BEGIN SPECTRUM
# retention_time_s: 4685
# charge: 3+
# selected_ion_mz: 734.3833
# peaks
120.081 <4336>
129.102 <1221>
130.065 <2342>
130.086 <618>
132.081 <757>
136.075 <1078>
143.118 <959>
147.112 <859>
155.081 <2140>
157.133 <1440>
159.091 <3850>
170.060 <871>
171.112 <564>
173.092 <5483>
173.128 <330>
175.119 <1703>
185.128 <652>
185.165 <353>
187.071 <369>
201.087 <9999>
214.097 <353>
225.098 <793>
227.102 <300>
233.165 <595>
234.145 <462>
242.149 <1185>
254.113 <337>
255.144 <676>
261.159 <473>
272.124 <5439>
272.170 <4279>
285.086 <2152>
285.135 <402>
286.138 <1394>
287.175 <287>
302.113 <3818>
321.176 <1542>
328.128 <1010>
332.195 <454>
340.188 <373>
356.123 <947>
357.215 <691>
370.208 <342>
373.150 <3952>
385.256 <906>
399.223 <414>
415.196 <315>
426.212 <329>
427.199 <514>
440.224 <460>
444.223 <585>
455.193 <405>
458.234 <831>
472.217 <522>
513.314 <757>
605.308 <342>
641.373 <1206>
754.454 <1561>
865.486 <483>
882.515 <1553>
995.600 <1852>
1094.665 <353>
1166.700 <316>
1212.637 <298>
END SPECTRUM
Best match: AEALFLSIRPYTAYFHSSK (highly likely, 90%)
PTMs: none
Chemical formula: C104H153N25O28
Precursor mass error: -1.6 ppm
Intensity explained: 39%
Backbone bonds with an ion: 7 of 18
Observed mass: 2200.128 Da
Order not shown by the fragments: A1-E2, L4-Y14
Fragment ions: 120.081 = immonium F, 129.102 = y1-H2O, 130.086 = y1-NH3, 136.075 = immonium Y, 147.112 = y1, 173.092 = a2, 201.087 = b2, 234.145 = y2, 254.113 = b3-H2O, 272.124 = b3, 321.176 = y3, 332.195 = int(ALF), 440.224 = y4-H2O, 458.234 = y4, 605.308 = y5

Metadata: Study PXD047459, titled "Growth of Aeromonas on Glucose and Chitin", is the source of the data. The study covers Aeromonas bestiarum and Aeromonas rivuli. Digest: trypsin. Measured on Q Exactive HF (HCD).